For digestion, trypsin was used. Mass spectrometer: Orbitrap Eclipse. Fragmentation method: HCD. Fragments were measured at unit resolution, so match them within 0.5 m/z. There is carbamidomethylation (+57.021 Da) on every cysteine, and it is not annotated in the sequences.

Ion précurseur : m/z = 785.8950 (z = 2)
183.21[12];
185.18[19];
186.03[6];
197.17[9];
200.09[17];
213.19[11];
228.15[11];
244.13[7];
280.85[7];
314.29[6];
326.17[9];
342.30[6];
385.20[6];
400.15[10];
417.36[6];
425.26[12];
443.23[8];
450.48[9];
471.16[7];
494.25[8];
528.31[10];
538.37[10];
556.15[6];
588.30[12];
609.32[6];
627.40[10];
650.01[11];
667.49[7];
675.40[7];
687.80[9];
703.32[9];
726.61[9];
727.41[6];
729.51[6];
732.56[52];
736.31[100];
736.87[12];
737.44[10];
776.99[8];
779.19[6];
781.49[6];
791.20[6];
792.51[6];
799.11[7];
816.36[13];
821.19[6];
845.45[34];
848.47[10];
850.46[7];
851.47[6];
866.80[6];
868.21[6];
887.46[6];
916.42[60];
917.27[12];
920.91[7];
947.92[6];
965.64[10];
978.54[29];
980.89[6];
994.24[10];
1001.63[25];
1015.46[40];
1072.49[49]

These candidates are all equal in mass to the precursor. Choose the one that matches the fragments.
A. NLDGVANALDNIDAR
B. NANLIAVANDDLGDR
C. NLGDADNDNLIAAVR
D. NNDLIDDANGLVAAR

A fits best.

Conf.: confident
Peak assignments:
y(10): 1072.49
y(9): 1001.63
a(2): 200.09
y(7): 816.36
y(5): 588.30
b(2): 228.15
b(4): 400.15
y(6): 703.32
b(3)-NH3: 326.17
precursor-H2O++: 776.99
a(5): 471.16
b(9)-H2O: 850.46
y(8): 887.46